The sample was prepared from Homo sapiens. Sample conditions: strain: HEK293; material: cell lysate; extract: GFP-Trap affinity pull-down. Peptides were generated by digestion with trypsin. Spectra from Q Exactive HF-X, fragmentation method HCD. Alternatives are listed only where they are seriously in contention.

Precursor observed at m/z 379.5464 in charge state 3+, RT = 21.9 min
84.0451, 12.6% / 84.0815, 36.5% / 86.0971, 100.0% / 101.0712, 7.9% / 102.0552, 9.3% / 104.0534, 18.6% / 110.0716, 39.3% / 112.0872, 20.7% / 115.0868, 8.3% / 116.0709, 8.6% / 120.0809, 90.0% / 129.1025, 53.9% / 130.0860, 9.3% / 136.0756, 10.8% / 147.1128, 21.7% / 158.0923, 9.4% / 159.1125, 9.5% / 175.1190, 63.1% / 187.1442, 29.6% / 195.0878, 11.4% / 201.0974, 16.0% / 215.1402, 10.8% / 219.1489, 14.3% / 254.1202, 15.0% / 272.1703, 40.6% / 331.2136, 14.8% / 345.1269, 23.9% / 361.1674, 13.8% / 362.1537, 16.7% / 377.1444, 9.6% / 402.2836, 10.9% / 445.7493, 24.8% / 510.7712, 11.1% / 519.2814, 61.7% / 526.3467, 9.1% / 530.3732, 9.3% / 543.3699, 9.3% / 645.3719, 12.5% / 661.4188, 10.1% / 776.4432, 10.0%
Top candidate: VFNDMKVRK
Estimated probability: 99%
Formula: C50H85N15O13S | Theoretical neutral mass: 1135.6172 Da | Precursor mass error: +0.2 ppm | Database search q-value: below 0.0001 | Precursor neutral mass: 1135.617 Da | Order not shown by the fragments: V7-R8
Marked peaks: 147.1128 is y1 +K; 402.2836 is y3 +VR; 530.3732 is y4 +K; 661.4188 is y5 +M; 331.2136 is y5 2+; 776.4432 is y6 +D; 445.7493 is y7 2+ +N; 519.2814 is y8 2+ +F; 129.1025 is y1-H2O; 130.0860 is y1-NH3; 510.7712 is y8-NH3 2+; 219.1489 is a2; 377.1444 is internal FND; 84.0815 is Imm-K-NH3; 104.0534 is Imm-M; 112.0872 is Imm-R-NH3; 120.0809 is Imm-F